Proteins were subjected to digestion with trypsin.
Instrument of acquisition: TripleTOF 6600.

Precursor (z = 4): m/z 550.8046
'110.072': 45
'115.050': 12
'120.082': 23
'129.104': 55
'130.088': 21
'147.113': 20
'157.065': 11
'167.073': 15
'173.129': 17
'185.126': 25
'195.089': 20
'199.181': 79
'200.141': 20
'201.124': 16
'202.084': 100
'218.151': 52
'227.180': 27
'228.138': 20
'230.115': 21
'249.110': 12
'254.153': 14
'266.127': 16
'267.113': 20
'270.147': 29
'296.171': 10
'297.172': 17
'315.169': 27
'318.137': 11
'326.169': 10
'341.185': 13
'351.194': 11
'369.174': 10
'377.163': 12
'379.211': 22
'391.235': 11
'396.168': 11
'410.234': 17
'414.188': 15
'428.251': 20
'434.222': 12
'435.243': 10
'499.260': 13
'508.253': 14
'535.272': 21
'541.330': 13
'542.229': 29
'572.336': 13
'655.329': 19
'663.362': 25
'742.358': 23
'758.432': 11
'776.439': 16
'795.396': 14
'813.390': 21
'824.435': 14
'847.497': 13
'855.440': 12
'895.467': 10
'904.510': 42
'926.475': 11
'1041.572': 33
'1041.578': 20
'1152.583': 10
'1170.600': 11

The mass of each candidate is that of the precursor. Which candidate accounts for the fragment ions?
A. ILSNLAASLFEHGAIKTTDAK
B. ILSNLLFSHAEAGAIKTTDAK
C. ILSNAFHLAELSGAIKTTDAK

A, peptide ILSNLAASLFEHGAIKTTDAK.

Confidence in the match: 0.99
Fragment ions: 110.072 imm(H), 120.082 imm(F), 129.104 y1-H2O, 130.088 y1-NH3, 147.113 y1, 195.089 internal-HG, 199.181 a2, 200.141 y2-H2O, 201.124 y2-NH3, 202.084 internal-SN, 218.151 y2, 227.180 b2, 230.115 internal-AAS, 315.169 y3-H2O, 379.211 internal-HGAI, 410.234 b4-H2O, 428.251 b4, 434.222 y4, 535.272 y5, 541.330 b5, 663.362 y6, 758.432 y7-H2O, 776.439 y7, 847.497 y8, 904.510 y9, 1041.572 y10, 1152.583 y11-H2O, 1170.600 y11